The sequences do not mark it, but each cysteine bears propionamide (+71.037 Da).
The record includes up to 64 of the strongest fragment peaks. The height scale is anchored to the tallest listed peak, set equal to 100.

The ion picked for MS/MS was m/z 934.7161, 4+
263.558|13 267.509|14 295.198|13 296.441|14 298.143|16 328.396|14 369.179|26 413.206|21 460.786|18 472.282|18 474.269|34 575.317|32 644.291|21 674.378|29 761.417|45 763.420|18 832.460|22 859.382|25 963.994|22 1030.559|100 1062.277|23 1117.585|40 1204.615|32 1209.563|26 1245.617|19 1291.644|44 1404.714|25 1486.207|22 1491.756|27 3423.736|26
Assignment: DISAQEGASPASLMAMGTTSPQLSLSSSPTASVTPTTR (90%)
PTMs: none
Molecular formula: C154H259N43O60S2
Calculated monoisotopic mass: 3734.7979 Da
Error: +10.0 ppm
Intensity explained: 68%
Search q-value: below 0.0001
Organism: Homo sapiens
Neutral mass: 3734.835 Da
Matched peaks: 298.143 b3-H2O | 369.179 b4-H2O | 474.269 y4 | 575.317 y5 | 644.291 b6 | 674.378 y6 | 761.417 y7 | 832.460 y8 | 859.382 b9 | 1030.559 y10 | 1117.585 y11 | 1204.615 y12 | 1209.563 b13-H2O | 1291.644 y13 | 1404.714 y14 | 1491.756 y15

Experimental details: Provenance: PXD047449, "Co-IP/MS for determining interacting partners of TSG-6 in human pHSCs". Species: Homo sapiens. Experimental condition: material: primary hepatic stellate cells; treatment: recombinant His-tagged TSG-6; time: 2 h; extract: anti-His tag co-immunoprecipitation. Proteolysis was carried out with trypsin. Mass spectrometer: Orbitrap Fusion. Fragmentation method: HCD.